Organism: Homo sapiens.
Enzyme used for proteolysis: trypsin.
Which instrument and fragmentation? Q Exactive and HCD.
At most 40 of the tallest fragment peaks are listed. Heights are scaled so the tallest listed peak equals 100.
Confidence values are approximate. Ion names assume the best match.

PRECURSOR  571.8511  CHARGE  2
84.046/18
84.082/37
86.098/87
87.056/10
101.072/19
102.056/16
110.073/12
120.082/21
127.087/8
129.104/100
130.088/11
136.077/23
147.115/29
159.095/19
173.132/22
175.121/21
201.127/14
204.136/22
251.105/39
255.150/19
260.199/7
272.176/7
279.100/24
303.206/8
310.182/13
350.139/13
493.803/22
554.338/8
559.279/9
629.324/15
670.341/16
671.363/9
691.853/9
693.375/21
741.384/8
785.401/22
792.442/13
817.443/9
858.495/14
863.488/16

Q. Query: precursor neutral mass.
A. That works out to 1141.688 Da: (m/z − 1.00728) × 2.

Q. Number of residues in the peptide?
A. 11 residues long.

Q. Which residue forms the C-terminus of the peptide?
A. K (lysine).

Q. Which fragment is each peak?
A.
ion	m/z
imm. E-H2O	84.046
imm. K-NH3	84.082
imm. L/I	86.098
imm. E	102.056
a2	129.104
y1-NH3	130.088
y1	147.115
y2	204.136
y3	303.206
y9^2	493.803
y8	858.495

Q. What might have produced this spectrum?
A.
1. GVKEELLAVGK: 99%

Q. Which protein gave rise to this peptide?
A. Proliferation marker protein Ki-67 (MKI67, P46013), residues 1033 to 1043.

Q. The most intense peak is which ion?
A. That peak, m/z 129.104, is a2: the first 2 residues (GV), charge 1+, minus CO.